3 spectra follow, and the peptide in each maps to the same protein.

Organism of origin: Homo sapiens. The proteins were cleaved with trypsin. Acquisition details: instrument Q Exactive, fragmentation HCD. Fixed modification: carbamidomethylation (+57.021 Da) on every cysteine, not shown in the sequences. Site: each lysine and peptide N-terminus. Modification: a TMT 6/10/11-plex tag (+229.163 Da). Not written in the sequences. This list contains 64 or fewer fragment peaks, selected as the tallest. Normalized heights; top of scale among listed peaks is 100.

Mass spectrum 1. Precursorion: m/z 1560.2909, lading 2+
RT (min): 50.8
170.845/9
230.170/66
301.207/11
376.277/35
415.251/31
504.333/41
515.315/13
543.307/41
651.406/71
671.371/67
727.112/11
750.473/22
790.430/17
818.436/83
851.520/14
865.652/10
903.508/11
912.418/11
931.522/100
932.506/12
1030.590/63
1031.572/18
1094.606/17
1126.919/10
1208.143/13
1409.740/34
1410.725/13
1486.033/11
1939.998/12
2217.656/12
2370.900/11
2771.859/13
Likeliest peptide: ANQQFLVYCEIDGSGNGWTVFQK
Reliability: near certain
Explained peaks: 230.170 [intact tag] | 301.207 [b1] | 376.277 [y1] | 415.251 [b2] | 504.333 [y2] | 515.315 [a3] | 543.307 [b3] | 651.406 [y3] | 671.371 [b4] | 750.473 [y4] | 818.436 [b5] | 851.520 [y5] | 931.522 [b6] | 1030.590 [b7] | 1409.740 [y11]

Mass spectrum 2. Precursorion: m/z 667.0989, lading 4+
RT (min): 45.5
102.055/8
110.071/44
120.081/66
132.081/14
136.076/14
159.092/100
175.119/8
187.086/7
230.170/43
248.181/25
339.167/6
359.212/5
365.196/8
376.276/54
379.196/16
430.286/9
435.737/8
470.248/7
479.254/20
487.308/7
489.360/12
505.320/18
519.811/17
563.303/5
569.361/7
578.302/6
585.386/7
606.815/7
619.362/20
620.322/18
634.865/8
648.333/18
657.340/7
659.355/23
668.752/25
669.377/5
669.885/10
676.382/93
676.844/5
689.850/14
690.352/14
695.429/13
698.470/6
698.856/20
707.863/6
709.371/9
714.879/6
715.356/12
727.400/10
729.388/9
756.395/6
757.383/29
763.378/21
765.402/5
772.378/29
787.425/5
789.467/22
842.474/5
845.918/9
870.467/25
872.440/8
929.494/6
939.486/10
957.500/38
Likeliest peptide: EGFGHLSPTGTTEFWLGNEK
Reliability: near certain
Explained peaks: 102.055 [E immonium] | 110.071 [H immonium] | 120.081 [F immonium] | 159.092 [W immonium] | 230.170 [intact tag] | 359.212 [b1] | 376.276 [y1] | 379.196 [b5^2] | 435.737 [b6^2] | 470.248 [b7-18^2] | 479.254 [b7^2] | 487.308 [y2-18] | 505.320 [y2] | 563.303 [b3] | 578.302 [b9^2] | 606.815 [b10^2] | 619.362 [y3] | 620.322 [b4] | 648.333 [b11-18^2] | 657.340 [b11^2] | 659.355 [y4-17] | 676.382 [y4] | 698.856 [b12-18^2] | 707.863 [b12^2] | 729.388 [a5] | 757.383 [b5] | 763.378 [b13-18^2] | 772.378 [b13^2] | 789.467 [y5] | 842.474 [a6] | 845.918 [b14^2] | 870.467 [b6] | 939.486 [b7-18] | 957.500 [b7]

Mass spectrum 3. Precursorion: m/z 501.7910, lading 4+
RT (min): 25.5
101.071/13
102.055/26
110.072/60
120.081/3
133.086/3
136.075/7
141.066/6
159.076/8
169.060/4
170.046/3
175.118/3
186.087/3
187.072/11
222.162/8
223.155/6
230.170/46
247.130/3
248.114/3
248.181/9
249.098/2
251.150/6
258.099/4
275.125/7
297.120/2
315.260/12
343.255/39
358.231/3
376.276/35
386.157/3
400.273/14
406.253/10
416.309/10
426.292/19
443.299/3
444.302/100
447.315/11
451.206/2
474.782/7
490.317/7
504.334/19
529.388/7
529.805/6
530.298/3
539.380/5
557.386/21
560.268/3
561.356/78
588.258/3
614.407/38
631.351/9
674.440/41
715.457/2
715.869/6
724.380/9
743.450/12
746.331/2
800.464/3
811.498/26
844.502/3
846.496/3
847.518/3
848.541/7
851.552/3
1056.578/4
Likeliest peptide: LTIGEGQQHHLGGAK
Reliability: near certain
Explained peaks: 101.071 [Q immonium] | 102.055 [E immonium] | 110.072 [H immonium] | 159.076 [int. GE-28] | 169.060 [int. GE-18] | 186.087 [int. GQ] | 187.072 [int. GE] | 223.155 [int. HL-28] | 230.170 [intact tag] | 247.130 [int. HH-28] | 251.150 [int. HL] | 275.125 [int. HH] | 315.260 [a1] | 343.255 [b1] | 376.276 [y1] | 406.253 [y6^2] | 416.309 [a2] | 426.292 [b2-18] | 444.302 [b2] | 447.315 [y2] | 451.206 [int. GQQH] | 474.782 [y7^2] | 504.334 [y3] | 529.388 [a3] | 530.298 [y8-17^2] | 539.380 [b3-18] | 557.386 [b3] | 561.356 [y4] | 614.407 [b4] | 631.351 [y10^2] | 674.440 [y5] | 715.457 [a5] | 715.869 [y12-17^2] | 724.380 [y12^2] | 743.450 [b5] | 800.464 [b6] | 811.498 [y6]

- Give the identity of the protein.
  Fibrinogen gamma chain (FGG, P02679).

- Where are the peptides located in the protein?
  ANQQFLVYCEIDGSGNGWTVFQK (200-222), EGFGHLSPTGTTEFWLGNEK (239-258), LTIGEGQQHHLGGAK (418-432).

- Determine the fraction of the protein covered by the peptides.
  58 of 453 residues (13%).